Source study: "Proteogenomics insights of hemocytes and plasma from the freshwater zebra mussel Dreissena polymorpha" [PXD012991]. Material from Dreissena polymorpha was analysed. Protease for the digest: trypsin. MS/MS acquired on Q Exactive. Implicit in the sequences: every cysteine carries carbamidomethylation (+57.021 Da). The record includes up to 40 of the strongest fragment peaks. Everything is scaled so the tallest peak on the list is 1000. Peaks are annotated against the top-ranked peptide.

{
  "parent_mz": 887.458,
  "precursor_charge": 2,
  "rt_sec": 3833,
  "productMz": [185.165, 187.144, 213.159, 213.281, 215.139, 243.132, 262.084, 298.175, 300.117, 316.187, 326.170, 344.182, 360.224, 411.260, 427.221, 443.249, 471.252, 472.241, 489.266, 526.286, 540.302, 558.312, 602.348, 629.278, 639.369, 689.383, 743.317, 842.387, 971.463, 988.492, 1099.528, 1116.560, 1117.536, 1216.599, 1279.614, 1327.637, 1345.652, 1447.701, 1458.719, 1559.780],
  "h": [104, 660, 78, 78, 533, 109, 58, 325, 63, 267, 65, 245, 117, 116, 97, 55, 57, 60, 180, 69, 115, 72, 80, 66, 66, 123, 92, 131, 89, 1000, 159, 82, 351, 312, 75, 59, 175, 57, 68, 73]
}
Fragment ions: 489.266 is y4; 1099.528 is y10-NH3; 185.165 is a2; 1116.560 is y10; 602.348 is y5; 213.159 is b2; 1279.614 is y11; 472.241 is y4-NH3; 1447.701 is y13; 471.252 is y4-H2O
Peptide candidates:
1) VINPAYADNVDLNDIK	0.90
Modified residues: none; Monoisotopic mass: 1772.8945 Da; Share of listed intensity explained: 14%; Cleavages seen: 6 of 15; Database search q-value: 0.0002; Source protein: T-complex protein 1 subunit delta (DPMN_101754, A0A9D4LKH8); Position in protein: 290-305; Taxon: Dreissena polymorpha; Observed mass: 1772.901 Da